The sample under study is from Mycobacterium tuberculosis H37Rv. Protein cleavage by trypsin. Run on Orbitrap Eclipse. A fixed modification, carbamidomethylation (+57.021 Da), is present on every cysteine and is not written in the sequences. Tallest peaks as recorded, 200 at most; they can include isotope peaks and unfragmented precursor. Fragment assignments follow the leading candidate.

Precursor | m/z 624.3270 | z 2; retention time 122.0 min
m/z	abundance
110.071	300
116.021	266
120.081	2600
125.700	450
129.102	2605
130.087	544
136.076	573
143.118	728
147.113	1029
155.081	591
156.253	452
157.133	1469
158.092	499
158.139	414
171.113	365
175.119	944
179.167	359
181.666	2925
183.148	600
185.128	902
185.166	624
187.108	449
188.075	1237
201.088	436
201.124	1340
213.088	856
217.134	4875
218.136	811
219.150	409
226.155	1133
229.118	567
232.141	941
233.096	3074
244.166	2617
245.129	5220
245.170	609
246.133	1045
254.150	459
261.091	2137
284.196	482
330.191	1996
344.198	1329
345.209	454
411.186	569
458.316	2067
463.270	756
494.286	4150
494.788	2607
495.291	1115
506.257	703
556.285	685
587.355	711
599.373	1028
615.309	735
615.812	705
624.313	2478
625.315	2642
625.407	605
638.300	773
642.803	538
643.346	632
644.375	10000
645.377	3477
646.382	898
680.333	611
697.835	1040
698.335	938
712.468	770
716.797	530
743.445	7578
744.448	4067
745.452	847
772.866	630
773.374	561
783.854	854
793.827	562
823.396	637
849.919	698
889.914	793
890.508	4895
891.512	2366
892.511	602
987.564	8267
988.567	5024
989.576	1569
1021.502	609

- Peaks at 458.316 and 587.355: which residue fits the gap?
  The two peaks differ by 129.039; this matches glutamate (E), residue mass 129.043.

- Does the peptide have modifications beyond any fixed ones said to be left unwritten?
  No modifications to list.

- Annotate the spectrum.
  y1 at 175.119, y2 at 232.141, y4 at 458.316, y5 at 587.355, y6 at 644.375, y7 at 743.445, y8 at 890.508, y9 at 987.564, y9(2+) at 494.286, b2 at 261.091, y1-NH3 at 158.092, a2 at 233.096, internal IG-CO at 143.118, internal IG at 171.113, internal PF-CO at 217.134, internal PF at 245.129, internal LIG at 284.196, internal PFV at 344.198, internal PFVGEL at 643.346, immonium F at 120.081, internal PF-CO+i at 218.136, internal PF+i at 246.133, y9(2+)+i at 494.788, y9(2+)+2i at 495.291, y6+i at 645.377, y6+2i at 646.382, y7+i at 744.448, y7+2i at 745.452, y8+i at 891.512, y8+2i at 892.511, y9+i at 988.567, y9+2i at 989.576

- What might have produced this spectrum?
  MEPFVGELIGR
Match confidence: firm, 99%
Runners-up: none